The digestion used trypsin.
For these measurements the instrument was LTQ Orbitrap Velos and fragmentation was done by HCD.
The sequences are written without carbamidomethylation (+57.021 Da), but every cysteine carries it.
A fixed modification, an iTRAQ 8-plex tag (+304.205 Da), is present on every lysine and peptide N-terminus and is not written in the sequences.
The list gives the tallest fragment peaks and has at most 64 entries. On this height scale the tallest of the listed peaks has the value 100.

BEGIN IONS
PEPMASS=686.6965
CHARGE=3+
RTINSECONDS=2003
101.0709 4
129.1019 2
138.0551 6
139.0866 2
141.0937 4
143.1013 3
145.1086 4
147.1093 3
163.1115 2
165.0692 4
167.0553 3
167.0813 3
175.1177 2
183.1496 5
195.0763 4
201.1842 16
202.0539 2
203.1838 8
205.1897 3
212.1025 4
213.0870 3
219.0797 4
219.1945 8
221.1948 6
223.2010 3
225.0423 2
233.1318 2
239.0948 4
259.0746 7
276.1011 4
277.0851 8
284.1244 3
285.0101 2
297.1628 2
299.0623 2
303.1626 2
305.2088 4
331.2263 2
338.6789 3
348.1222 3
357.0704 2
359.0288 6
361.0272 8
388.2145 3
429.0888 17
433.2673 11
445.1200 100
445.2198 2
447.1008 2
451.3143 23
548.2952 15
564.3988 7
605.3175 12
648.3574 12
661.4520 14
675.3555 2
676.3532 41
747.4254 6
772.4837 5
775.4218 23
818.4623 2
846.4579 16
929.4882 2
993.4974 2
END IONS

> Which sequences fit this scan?
* QDGAVAM[+15.9949]EM[+15.9949]QPLK, 99%

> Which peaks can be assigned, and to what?
451.3143 = y1; 564.3988 = y2; 661.4520 = y3; 331.2263 = y3^2; 433.2673 = b1; 548.2952 = b2; 605.3175 = b3; 676.3532 = b4; 775.4218 = b5; 846.4579 = b6; 993.4974 = b7; 772.4837 = y4-17; 929.4882 = b7-64; 648.3574 = a4; 747.4254 = a5; 818.4623 = a6; 348.1222 = AM[+15.9949]E internal; 101.0709 = Q immonium; 305.2088 = intact tag